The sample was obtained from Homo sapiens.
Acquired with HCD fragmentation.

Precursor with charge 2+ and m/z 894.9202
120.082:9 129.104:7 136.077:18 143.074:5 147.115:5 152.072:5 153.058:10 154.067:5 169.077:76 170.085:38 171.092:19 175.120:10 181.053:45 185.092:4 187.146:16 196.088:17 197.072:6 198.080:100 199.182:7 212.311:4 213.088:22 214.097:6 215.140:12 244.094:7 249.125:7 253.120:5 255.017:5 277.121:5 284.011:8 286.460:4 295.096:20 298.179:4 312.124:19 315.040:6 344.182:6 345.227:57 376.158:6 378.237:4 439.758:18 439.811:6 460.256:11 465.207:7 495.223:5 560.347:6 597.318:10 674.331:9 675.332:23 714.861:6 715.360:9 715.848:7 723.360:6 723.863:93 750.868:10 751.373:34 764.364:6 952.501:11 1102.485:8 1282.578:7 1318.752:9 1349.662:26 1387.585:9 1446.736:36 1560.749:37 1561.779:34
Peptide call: [Acetyl]-WNPPANDNQLHDGLR (probable)
Modified residues: acetylation on the N-terminus | Calculated mass: 1787.8339 Da | Precursor mass error: -4.5 ppm | Bonds covered: 8 of 14 | Taxon: Homo sapiens | Neutral mass: 1787.826 Da
Peak annotations: y(13)²⁺ = 723.86, y(3) = 345.23, y(14) = 1560.75, y(13) = 1446.74, y(12) = 1349.66, y(12)²⁺ = 675.33, y(4) = 460.26, y(8) = 952.50, y(5) = 597.32, y(1) = 175.12, y(13)-NH3²⁺ = 715.36, y(13)-H2O²⁺ = 714.86, internal PPAND = 495.22